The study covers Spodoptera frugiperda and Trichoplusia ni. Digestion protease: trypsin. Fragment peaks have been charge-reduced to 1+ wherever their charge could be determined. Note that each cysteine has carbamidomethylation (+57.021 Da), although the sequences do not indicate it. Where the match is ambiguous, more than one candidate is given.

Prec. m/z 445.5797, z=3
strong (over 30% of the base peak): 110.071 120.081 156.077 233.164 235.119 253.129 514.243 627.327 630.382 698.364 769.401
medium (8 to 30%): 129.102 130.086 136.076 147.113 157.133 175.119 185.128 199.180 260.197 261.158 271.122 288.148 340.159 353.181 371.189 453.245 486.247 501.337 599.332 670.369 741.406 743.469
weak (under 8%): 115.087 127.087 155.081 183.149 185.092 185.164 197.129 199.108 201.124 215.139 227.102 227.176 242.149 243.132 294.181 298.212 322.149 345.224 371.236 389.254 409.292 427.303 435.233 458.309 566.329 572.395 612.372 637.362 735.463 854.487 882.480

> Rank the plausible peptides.
MRPEIAALISPH
P(correct): 0.99

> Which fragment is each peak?
110.071 (immonium H), 156.077 (y1), 157.133 (int(IA-CO)), 185.092 (int(SP)), 185.128 (int(IA)), 199.108 (int(PE-CO)), 199.180 (int(LI-CO)), 201.124 (int(IS)), 215.139 (int(EI-CO)), 227.102 (int(PE)), 227.176 (int(LI)), 235.119 (y2-H2O), 243.132 (int(EI)), 253.129 (y2), 271.122 (b2-NH3), 288.148 (b2), 298.212 (int(ALI)), 322.149 (y3-H2O), 340.159 (y3), 435.233 (y4-H2O), 453.245 (y4), 486.247 (a4), 514.243 (b4), 566.329 (y5), 599.332 (a5), 627.327 (b5), 637.362 (y6), 670.369 (a6), 698.364 (b6), 741.406 (a7), 769.401 (b7), 854.487 (a8), 882.480 (b8)